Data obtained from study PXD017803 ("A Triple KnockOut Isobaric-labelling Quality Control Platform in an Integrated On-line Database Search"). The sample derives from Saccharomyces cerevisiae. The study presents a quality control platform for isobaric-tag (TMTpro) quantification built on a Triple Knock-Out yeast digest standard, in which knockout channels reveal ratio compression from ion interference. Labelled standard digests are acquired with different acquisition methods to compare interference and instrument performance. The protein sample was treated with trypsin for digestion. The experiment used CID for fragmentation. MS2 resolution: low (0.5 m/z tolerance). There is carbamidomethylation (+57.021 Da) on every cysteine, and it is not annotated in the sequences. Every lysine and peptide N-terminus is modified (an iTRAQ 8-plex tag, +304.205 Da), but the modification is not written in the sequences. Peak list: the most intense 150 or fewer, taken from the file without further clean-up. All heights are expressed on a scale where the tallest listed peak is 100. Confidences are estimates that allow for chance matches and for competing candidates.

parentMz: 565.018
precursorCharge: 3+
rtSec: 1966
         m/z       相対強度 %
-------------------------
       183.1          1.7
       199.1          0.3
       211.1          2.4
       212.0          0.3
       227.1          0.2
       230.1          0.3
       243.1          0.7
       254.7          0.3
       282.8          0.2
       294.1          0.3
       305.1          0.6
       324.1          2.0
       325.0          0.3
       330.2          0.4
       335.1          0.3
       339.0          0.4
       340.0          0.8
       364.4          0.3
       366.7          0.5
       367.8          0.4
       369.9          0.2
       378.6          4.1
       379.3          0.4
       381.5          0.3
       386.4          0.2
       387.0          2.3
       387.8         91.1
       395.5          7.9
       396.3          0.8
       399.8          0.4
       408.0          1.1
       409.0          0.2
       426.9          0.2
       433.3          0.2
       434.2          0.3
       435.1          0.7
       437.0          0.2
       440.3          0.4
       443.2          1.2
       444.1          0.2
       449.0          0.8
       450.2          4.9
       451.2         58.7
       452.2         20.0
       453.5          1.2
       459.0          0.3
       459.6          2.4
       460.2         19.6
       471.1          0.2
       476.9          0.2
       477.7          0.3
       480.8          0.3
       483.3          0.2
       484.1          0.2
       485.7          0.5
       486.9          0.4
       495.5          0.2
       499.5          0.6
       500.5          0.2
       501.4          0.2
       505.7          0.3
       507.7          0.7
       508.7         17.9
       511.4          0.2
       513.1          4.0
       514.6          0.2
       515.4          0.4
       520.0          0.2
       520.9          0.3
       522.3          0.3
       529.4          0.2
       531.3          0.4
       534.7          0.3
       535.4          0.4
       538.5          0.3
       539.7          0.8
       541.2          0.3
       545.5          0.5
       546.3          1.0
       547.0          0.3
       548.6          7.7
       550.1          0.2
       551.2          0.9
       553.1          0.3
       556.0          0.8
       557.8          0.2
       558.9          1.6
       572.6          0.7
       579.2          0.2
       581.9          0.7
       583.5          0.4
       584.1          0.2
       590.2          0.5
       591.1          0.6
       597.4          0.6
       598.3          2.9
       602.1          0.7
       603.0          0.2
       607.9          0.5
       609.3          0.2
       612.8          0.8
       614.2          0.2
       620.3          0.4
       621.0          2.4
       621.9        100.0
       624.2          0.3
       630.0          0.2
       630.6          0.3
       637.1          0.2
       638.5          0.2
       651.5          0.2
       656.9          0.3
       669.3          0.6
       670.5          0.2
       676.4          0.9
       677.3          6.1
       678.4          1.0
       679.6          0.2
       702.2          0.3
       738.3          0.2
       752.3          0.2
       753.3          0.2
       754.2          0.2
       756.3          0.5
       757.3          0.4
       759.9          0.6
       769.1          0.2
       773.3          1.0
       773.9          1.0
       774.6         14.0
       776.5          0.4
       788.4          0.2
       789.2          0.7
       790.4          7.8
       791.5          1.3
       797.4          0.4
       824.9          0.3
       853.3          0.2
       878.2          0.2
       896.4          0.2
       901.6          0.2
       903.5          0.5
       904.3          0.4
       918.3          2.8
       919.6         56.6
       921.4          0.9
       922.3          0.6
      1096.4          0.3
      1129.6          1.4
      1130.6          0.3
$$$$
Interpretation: SGDIIEPLLK
Confidence: high, 99%
Modified residues: only the fixed ones
Formula: C63[13C]14H133N17[15N]2O22
Calculated monoisotopic mass: 1692.0283 Da
Share of listed intensity explained: 76%
Bond coverage: 3 of 9
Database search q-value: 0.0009
Source protein: Valine--tRNA ligase, mitochondrial (VAS1, P07806)
Protein's organism: Saccharomyces cerevisiae
Residues whose order the peaks leave open: S1-I5, P7-L9
Annotated peaks: 451.2 = y1 | 774.6 = y4 | 387.8 = y4^2 | 790.4 = b5 | 395.5 = b5^2 | 919.6 = b6 | 460.2 = b6^2 | 621.9 = b9^2 | 508.7 = y6^2 or b7^2 | 791.5 = b5 M+1